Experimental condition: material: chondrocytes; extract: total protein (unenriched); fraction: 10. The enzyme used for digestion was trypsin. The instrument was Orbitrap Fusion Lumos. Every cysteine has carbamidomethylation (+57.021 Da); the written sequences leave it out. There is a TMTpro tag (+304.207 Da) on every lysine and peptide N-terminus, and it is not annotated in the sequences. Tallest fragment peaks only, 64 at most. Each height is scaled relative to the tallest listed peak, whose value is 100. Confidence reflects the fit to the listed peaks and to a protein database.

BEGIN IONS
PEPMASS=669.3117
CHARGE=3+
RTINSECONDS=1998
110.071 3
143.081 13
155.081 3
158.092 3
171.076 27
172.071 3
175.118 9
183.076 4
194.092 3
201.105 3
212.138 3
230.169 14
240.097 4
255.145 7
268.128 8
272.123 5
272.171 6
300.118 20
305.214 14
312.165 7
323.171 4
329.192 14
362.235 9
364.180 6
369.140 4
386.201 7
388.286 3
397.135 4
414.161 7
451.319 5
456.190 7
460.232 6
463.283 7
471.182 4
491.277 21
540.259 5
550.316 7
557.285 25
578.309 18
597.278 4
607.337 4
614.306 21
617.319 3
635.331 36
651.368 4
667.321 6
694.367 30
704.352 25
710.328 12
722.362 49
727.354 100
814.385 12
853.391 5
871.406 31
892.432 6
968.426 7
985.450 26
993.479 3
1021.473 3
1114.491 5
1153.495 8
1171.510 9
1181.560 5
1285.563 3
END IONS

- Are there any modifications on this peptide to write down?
  Yes - oxidation on P6 and oxidation on P12.

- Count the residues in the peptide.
  18 amino acid residues.

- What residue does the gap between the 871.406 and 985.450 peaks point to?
  Delta = 114.044; match: asparagine (N) (residue mass 114.043).

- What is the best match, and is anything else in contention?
  GESGSP[Oxidation]GENGSP[Oxidation]GPMGPR [90%]

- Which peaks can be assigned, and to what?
  143.081 internal-P[Oxidation]G-CO
155.081 internal-GP
158.092 y(1)-NH3
171.076 internal-P[Oxidation]G
172.071 internal-NG
175.118 y(1)
255.145 y(2)-NH3
268.128 internal-P[Oxidation]GP
272.171 y(2)
300.118 internal-P[Oxidation]GE
305.214 cleaved tag
312.165 y(3)-NH3
329.192 y(3)
362.235 b(1)
364.180 y(7)++
414.161 internal-P[Oxidation]GEN
456.190 internal-P[Oxidation]GPMG
460.232 y(4)
463.283 a(2)
471.182 internal-P[Oxidation]GENG
491.277 b(2)
540.259 y(5)-NH3
550.316 a(3)
557.285 y(5)
578.309 b(3)
597.278 y(6)-NH3
607.337 a(4)
614.306 y(6)
617.319 b(4)-H2O
635.331 b(4)
694.367 a(5)
704.352 b(5)-H2O
710.328 y(7)-NH3
722.362 b(5)
727.354 y(7)
814.385 y(8)
853.391 y(9)-H2O
871.406 y(9)
892.432 b(7)
968.426 y(10)-NH3
985.450 y(10)
993.479 a(8)
1021.473 b(8)
1114.491 y(11)
1153.495 y(12)-H2O
1171.510 y(12)

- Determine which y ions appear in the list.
  y1, y2, y3, y4, y5, y6, y7, y8, y9, y10, y11 and y12.

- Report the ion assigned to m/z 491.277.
  m/z 491.277, ion b(2), the first 2 residues (GE), charge 1+.

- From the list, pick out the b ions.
  b1, b2, b3, b4, b5, b7 and b8.